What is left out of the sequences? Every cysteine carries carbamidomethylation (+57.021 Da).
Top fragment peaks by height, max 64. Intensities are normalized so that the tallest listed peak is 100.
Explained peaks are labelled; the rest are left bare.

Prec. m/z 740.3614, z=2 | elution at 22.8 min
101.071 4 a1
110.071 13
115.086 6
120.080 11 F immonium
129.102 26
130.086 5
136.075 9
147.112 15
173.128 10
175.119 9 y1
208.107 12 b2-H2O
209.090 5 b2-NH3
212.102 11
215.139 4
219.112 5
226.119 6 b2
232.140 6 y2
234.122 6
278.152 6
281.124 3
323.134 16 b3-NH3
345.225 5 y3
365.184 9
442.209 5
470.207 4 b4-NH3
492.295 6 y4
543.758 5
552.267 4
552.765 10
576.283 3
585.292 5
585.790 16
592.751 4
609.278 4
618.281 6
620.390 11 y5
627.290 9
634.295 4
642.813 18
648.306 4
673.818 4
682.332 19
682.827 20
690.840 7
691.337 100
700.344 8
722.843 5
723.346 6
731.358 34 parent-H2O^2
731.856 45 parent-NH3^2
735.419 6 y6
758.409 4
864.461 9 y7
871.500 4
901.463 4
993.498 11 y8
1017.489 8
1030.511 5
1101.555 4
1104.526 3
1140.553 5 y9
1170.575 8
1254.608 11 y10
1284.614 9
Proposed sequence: QPNFEEDKFLGR
Confidence: 0.99
PTMs: none; Error: -4.8 ppm; Share of listed intensity explained: 33%; Cleavages seen: 10 of 11; Order taken from the database: Q1-P2

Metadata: The peptides come from proteins digested with trypsin. Data were collected on Orbitrap Exploris 480.